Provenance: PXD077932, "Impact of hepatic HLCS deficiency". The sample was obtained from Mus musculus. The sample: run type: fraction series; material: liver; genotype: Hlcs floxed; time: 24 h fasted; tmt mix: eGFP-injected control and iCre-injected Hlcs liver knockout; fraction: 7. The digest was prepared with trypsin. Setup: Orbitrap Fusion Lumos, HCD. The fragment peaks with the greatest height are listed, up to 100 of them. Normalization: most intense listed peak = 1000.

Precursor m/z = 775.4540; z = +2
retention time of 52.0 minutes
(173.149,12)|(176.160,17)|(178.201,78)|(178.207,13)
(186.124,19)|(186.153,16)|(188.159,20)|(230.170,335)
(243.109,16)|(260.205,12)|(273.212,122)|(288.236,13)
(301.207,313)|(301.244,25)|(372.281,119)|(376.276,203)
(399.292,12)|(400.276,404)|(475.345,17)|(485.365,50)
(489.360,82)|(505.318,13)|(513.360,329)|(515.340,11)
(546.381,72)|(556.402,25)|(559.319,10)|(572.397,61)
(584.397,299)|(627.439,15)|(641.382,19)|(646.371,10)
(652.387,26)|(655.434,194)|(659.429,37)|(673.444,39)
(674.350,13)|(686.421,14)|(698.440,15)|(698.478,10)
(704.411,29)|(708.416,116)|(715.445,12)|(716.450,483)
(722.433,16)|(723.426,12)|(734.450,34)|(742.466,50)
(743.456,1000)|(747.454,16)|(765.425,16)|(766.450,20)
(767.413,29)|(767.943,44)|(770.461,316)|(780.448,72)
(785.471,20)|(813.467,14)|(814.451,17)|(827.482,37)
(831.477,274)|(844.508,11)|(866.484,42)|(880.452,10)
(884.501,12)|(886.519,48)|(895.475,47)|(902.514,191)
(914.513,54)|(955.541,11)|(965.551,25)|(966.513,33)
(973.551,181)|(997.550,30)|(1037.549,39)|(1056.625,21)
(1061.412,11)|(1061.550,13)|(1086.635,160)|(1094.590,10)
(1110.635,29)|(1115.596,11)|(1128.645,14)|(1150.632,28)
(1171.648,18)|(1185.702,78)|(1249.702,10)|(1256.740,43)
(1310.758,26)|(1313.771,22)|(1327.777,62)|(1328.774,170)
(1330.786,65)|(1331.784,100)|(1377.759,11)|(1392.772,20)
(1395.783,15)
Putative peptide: [TMT6plex]-AVLAAN[Deamidated]GSM[Oxidation]LK[TMT6plex], probability 99%
Mods: a TMT 6/10/11-plex tag on the N-terminus, deamidation on N6, oxidation on M9 and a TMT 6/10/11-plex tag on K11 | Calculated monoisotopic mass: 1548.8951 Da | Precursor error: -1.1 ppm | Bond coverage: 10 of 10
Peak assignments: {"intact tag": 230.170, "a1": 273.212, "b1": 301.207, "a2": 372.281, "y1": 376.276, "b2": 400.276, "a3": 485.365, "y2": 489.360, "b3": 513.360, "a4": 556.402, "y3-CH4SO": 572.397, "b4": 584.397, "a5": 627.439, "b5": 655.434, "y4-CH4SO": 659.429, "y5-CH4SO": 716.450, "y4": 723.426, "a6": 742.466, "parent-CH4SO²⁺": 743.456, "parent-H2O²⁺": 766.450, "b6": 770.461, "y5": 780.448, "b7": 827.482, "y6-CH4SO": 831.477, "a8": 886.519, "y6": 895.475, "y7-CH4SO": 902.514, "b8": 914.513, "y7": 966.513, "y8-CH4SO": 973.551, "b9-CH4SO": 997.550, "y8": 1037.549, "b9": 1061.550, "y9-CH4SO": 1086.635, "b10-CH4SO": 1110.635, "y9": 1150.632, "y10-CH4SO": 1185.702, "y10": 1249.702}